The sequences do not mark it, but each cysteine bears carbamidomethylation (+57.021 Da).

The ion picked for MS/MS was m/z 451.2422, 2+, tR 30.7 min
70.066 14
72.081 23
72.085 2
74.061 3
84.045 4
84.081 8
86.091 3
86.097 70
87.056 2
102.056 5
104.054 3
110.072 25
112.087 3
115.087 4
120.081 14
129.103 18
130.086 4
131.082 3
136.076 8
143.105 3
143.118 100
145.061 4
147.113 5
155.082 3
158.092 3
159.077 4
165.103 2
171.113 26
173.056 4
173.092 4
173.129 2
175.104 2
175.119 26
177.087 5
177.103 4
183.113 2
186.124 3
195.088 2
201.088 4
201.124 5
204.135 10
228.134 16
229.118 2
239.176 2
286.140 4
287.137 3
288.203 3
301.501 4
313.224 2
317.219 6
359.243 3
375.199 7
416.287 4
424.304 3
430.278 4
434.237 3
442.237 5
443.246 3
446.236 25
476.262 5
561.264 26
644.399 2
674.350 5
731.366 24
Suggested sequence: GLGLDAAER
Probability: 99%
Also possible: none found
PTMs: none | Molecular formula: C37H64N12O14 | Share of listed intensity explained: 61% | Bonds covered: 6 of 8 | Observed mass: 900.470 Da
Ions assigned: immonium E-H2O at 84.05; immonium L/I at 86.10; immonium E at 102.06; immonium R-NH3 at 112.09; a2 at 143.12; y1-NH3 at 158.09; b2 at 171.11; internal AE-CO at 173.09; y1 at 175.12; internal AE at 201.09; internal LD-CO at 201.12; b3 at 228.13; internal LD at 229.12; internal GLD at 286.14; y2-NH3 at 287.14; y3 at 375.20; parent-H2O++ at 442.24; y4 at 446.24; y5 at 561.26; y6 at 674.35; y7 at 731.37

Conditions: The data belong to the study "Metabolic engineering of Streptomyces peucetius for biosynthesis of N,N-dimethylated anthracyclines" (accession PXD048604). Species sampled: Streptomyces peucetius subsp. caesius. For digestion, trypsin was used. Spectra from Q Exactive HF, fragmentation method HCD.